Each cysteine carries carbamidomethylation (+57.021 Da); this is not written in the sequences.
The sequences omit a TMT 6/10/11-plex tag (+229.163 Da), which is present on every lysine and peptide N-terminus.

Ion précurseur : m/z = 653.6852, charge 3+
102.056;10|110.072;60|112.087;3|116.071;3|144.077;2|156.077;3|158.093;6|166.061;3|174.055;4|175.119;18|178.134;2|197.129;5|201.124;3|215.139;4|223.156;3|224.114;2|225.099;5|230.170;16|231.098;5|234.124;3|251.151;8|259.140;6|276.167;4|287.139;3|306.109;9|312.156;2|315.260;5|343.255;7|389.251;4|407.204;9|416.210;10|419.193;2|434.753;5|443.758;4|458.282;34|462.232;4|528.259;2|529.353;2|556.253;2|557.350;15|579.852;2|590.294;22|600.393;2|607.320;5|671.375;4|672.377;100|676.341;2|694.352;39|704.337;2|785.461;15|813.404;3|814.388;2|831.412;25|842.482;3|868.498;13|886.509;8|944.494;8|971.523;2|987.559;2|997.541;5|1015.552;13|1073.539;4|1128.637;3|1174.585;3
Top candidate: LDVDITELHSW(+31.99)ITR (prob. 0.90)
Mods: dioxidation on W11; Molecular formula: C84[13C]4H140N21[15N]O28; Error: +1.3 ppm; Intensity explained: 90%; Bond coverage: 13 of 13; Protein: Dystrophin (Dmd, P11531); Location: 726-739; Neutral mass: 1958.034 Da
Labelled peaks: {"672.377": "b4", "110.072": "H immonium", "694.352": "y5", "458.282": "b2", "831.412": "y6", "590.294": "y4-NH3", "175.119": "y1", "230.170": "cleaved tag", "785.461": "b5", "557.350": "b3", "1015.552": "b7", "868.498": "b6-H2O", "416.210": "y6++", "102.056": "E immonium", "407.204": "y6-H2O++", "306.109": "internal SW(+31.99)", "944.494": "y7", "251.151": "internal LH", "886.509": "b6", "343.255": "b1", "158.093": "y1-NH3", "259.140": "y2-NH3", "607.320": "y4", "225.099": "internal HS", "997.541": "b7-H2O", "315.260": "a1", "197.129": "internal IT-H2O", "231.098": "internal TE", "1073.539": "y8", "389.251": "y3", "276.167": "y2", "215.139": "internal IT", "1174.585": "y9", "112.087": "R-NH3 immonium", "1128.637": "b8", "223.156": "internal LH-CO", "813.404": "y6-H2O", "419.193": "internal SW(+31.99)I", "676.341": "y5-H2O", "529.353": "a3", "556.253": "internal LHSW(+31.99)", "987.559": "a7", "814.388": "y6-NH3"}

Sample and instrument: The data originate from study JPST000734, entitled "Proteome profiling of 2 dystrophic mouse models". The sample was taken from Mus musculus. Conditions of this sample: strain: C57BL/6 background; material: tibialis anterior muscle; health: mixed: healthy and Duchenne muscular dystrophy models; time: 16 weeks of age; multiplexed genotypes: wild type, mdx, mdx52 (3 mice each); fraction: IEF fraction 46. Protease: trypsin. Measured on Q Exactive (HCD).